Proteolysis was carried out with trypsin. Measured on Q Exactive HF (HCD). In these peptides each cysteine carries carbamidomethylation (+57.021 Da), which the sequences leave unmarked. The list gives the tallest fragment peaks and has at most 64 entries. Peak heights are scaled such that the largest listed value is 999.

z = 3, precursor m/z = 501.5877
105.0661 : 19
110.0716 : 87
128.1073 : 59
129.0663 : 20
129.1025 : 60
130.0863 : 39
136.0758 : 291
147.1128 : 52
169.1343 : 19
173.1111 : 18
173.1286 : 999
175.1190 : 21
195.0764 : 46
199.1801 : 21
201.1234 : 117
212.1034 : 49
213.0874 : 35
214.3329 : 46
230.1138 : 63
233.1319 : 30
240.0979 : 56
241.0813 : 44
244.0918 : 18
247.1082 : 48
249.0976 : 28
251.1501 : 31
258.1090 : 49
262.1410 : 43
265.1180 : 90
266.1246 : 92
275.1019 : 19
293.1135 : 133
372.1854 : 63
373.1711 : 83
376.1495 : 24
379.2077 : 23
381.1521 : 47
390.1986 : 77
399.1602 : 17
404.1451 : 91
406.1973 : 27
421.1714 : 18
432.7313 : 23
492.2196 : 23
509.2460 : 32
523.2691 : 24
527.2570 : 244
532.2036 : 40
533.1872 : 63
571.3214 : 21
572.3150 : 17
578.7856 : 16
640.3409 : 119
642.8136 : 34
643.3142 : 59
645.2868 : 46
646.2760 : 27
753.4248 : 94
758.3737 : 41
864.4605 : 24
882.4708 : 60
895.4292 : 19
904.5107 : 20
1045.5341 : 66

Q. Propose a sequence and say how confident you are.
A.
  SIQEYELIHQDK - 0.99

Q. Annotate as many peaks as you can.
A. 110.0716 [immonium H], 129.1025 [y1-H2O], 130.0863 [y1-NH3], 136.0758 [immonium Y], 147.1128 [y1], 173.1286 [a2], 201.1234 [b2], 230.1138 [internal-QE-CO], 240.0979 [internal-QE-H2O], 244.0918 [internal-QD], 251.1501 [internal-IH], 258.1090 [internal-QE], 262.1410 [y2], 265.1180 [internal-EY-CO], 266.1246 [internal-HQ], 275.1019 [internal-EY-H2O], 293.1135 [internal-EY], 372.1854 [y3-H2O], 373.1711 [y3-NH3], 379.2077 [internal-IHQ], 381.1521 [internal-HQD], 390.1986 [y3], 406.1973 [internal-YEL], 421.1714 [internal-QEY], 432.7313 [y7-H2O 2+], 509.2460 [y4-H2O], 523.2691 [y8 2+], 527.2570 [y4], 578.7856 [y9-H2O 2+], 640.3409 [y5], 642.8136 [y10-H2O 2+], 753.4248 [y6], 864.4605 [y7-H2O], 882.4708 [y7], 1045.5341 [y8]

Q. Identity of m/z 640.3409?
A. m/z 640.3409 is due to y5, that is, the last 5 residues (IHQDK), charge 1+.

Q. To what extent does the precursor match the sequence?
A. m/z (calc) = 501.5877; error = 0.0 ppm.

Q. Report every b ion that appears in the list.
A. b2.